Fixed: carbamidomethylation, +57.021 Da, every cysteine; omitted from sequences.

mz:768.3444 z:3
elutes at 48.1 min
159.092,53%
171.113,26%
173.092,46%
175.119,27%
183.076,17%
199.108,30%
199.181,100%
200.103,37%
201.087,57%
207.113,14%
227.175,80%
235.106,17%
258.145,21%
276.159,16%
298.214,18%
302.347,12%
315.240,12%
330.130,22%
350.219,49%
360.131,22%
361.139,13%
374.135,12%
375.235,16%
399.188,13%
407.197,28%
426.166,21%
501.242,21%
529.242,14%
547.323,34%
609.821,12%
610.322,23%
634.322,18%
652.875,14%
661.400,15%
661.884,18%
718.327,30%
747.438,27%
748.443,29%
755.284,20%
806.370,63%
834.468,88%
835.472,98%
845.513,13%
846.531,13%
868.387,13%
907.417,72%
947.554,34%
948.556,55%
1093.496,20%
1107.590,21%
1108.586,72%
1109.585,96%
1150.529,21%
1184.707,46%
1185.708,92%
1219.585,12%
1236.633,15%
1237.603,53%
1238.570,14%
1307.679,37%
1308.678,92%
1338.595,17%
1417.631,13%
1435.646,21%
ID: AEEFDYIPTSGWTGDNIMEK
Confidence: firm
Elemental formula: C102H147N23O36S | Theoretical neutral mass: 2302.0100 Da | Mass error: +0.6 ppm | Backbone bonds with an ion: 12 of 19 | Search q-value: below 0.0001 | Stretches of unproven order: A1-E2, F4-Y6, T9-S10, G14-D15, N16-I17, E19-K20
Ions assigned: 159.09 [immonium W], 173.09 [a2], 183.08 [b2-H2O], 201.09 [b2], 258.15 [y2-H2O], 276.16 [y2], 330.13 [b3], 407.20 [y3], 426.17 [int(FDY)], 529.24 [int(PTSGW)], 634.32 [y5], 718.33 [y13++], 755.28 [b6], 806.37 [y7], 907.42 [y8], 1093.50 [y9], 1150.53 [y10], 1338.60 [y12], 1417.63 [y13-H2O], 1435.65 [y13]
Probable second peptide in the scan: LIAQCISSITASLR (2+), giving 175.12 [y1], 227.18 [b2], 298.21 [b3], 375.24 [y3], 547.32 [y5], 747.44 [y7], 834.47 [y8], 947.55 [y9]

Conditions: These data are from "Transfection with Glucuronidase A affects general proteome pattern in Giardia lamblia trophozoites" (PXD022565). The sample is from Giardia duodenalis assemblage B. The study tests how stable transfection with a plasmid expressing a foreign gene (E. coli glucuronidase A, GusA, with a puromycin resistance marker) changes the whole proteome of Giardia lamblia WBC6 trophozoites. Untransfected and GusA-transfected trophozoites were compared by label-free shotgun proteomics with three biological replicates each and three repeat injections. Experimental condition: strain: WBC6; material: trophozoites; genotype: wild type (untransfected); medium: modified TYI-S-33. The digesting enzyme was trypsin. The spectra come from Q Exactive HF, and fragmentation was by HCD.